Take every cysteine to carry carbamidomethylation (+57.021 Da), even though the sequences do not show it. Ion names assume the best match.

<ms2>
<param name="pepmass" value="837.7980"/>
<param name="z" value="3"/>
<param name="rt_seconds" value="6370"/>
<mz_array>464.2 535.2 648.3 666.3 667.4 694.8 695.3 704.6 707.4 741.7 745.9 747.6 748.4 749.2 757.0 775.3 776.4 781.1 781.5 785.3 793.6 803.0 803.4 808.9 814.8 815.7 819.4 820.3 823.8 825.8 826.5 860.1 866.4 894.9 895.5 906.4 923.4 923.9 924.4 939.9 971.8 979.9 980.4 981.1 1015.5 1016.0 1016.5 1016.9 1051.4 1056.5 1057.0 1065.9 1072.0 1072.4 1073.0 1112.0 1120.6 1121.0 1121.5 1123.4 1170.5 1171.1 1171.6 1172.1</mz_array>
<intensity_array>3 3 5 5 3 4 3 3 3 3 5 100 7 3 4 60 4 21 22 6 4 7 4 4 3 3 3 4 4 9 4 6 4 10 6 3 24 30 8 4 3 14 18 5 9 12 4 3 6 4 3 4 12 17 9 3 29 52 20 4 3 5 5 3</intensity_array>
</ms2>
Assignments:
  866.4 y8
  803.0 y15^2
  894.9 y17^2 +AI
  923.9 y18^2 +G
  980.4 y19^2 +L
  1072.4 y21^2 +LA
  1121.0 y22^2 +P
  747.6 y22^3
  1171.1 y23^2 +T
  781.5 y23^3
  666.3 b7
  775.3 y23-H2O^3
  1015.5 y20^2 or b21^2
Hits:
  GLTPLALGAIDTSGQHLLASLAYTK, fairly high
Formula: C113H187N29O35
Explained intensity: 52%
Bonds covered: 8 of 24
Stretches of unproven order: G1-L2, L5-A6, A9-I10, D11-L17, L18-K25

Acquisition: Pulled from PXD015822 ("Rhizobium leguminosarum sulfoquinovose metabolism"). organism=Rhizobium cf. leguminosarum. Conditions of this sample: material: whole cell lysate; treatment: sulfoquinovose. The digest was prepared with trypsin. Instrument used: LTQ Orbitrap Elite. Fragmentation used: CID. Fragment masses are of low resolution, good to about 0.5 m/z.